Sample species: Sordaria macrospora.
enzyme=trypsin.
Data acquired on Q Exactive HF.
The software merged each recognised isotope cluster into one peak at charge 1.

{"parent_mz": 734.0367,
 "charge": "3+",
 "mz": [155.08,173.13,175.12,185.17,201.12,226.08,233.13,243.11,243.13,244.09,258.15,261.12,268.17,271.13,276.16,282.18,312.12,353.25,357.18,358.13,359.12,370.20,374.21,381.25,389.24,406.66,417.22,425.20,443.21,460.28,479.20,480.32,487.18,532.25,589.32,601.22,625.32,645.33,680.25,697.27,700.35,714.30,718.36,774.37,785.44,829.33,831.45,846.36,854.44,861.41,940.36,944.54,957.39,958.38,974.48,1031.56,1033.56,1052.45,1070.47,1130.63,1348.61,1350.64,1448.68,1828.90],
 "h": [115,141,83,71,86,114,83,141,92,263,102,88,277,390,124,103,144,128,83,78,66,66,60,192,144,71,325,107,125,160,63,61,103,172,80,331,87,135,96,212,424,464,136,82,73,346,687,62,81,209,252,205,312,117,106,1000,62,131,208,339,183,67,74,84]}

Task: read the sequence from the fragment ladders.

Since the precursor at m/z 734.0367 has charge 3+, its neutral mass is 2199.088 Da.

The y ladder begins at 19.018 (water plus a proton) and is read from the C-terminus:
y2 276.16: +257.14 = possibly E + K, or R + T
y3 389.24: +113.08 = L/I
y4 460.28: +71.04 = A
y5 589.32: +129.04 = E
y6 718.36: +129.04 = tentatively E
y7 831.45: +113.09 = L/I
y8 944.54: +113.09 = L/I
y9 1031.56: +87.02 = S
y10 1130.63: +99.07 = V
Subtracting the last y ion from MH+: 1069.47 = a stretch that the mass alone does not identify

b ions read from the N-terminal end; the starting point is a proton (1.007):
b2 243.11: +242.10 = possibly N + Q
b3 358.13: +115.02 = D
b4 487.18: +129.05 = E
b5 601.22: +114.04 = N
b6 714.30: +113.08 = L/I
b7 829.33: +115.03 = D
b8 957.39: +128.06 = Q
b9 1070.47: +113.08 = L/I

Sequence with mass gaps: [242.10]DENLDQLVSLL[129.04]EAL[257.14]. L = Leu or Ile.

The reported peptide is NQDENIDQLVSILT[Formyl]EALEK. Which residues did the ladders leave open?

- NQ: calculated 242.102, observed 242.10
- T[Formyl]: calculated 129.043, observed 129.04
- EK: calculated 257.138, observed 257.14
Peptide mass: 2199.091 Da (calculated).

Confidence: probable, 90%
Annotated peaks:
173.13 → int SI-CO
201.12 → int SI
226.08 → b2-NH3+
243.11 → b2+
243.13 → int LT[Formyl]
244.09 → int QD
258.15 → y2-H2O+
276.16 → y2+
357.18 → int ENI
358.13 → b3+
359.12 → int DEN
389.24 → y3+
443.21 → int LT[Formyl]EA
460.28 → y4+
487.18 → b4+
589.32 → y5+
601.22 → b5+
697.27 → b6-NH3+
700.35 → y6-H2O+
714.30 → b6+
718.36 → y6+
829.33 → b7+
831.45 → y7+
940.36 → b8-NH3+
944.54 → y8+
957.39 → b8+
1031.56 → y9+
1070.47 → b9+
1130.63 → y10+